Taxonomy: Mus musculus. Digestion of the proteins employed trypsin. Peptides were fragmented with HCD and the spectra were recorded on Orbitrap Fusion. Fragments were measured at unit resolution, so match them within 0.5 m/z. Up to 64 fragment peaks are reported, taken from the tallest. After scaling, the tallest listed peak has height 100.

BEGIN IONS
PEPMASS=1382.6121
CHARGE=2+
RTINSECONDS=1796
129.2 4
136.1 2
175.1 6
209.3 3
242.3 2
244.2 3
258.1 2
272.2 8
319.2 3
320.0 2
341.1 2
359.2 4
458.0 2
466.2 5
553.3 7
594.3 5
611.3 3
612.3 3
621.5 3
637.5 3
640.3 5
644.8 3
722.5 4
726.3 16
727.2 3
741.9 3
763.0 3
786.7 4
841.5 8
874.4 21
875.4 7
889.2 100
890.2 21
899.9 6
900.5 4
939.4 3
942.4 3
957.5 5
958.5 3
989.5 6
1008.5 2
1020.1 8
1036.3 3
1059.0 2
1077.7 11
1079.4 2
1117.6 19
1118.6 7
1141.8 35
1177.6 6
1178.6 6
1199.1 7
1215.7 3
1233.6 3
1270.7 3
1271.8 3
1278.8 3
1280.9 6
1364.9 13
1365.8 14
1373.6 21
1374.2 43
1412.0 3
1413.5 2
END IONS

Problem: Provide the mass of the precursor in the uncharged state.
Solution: 2763.210 Da, from (m/z − 1.00728) × 2.

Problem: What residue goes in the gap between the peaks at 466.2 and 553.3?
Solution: The gap equals 87.1 and corresponds to serine (S), which has a residue mass of 87.0.

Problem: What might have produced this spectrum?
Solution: {"GFYDKDSSGWSSSKDKDAYSSFGSR": "99%"}

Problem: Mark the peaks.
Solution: 1141.8 [y21(2+)] | 874.4 [y8] | 1373.6 [precursor-18(2+)] | 1117.6 [y10] | 726.3 [b6] | 1077.7 [y20(2+)] | 1020.1 [y19(2+)] | 875.4 [y8 isotope] | 1118.6 [y10 isotope] | 1199.1 [y22(2+)] | 553.3 [y5] | 175.1 [y1] | 989.5 [y9] | 466.2 [y4] | 957.5 [b9] | 640.3 [y6] | 594.3 [b5-17] | 900.5 [b8] | 319.2 [y3] | 611.3 [b5] | 727.2 [b6 isotope] | 958.5 [b9 isotope] | 939.4 [b9-18] | 244.2 [y2-18] | 136.1 [Imm-Y]

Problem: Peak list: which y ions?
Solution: y1, y3, y4, y5, y6, y8, y9, y10, y19, y20, y21 and y22.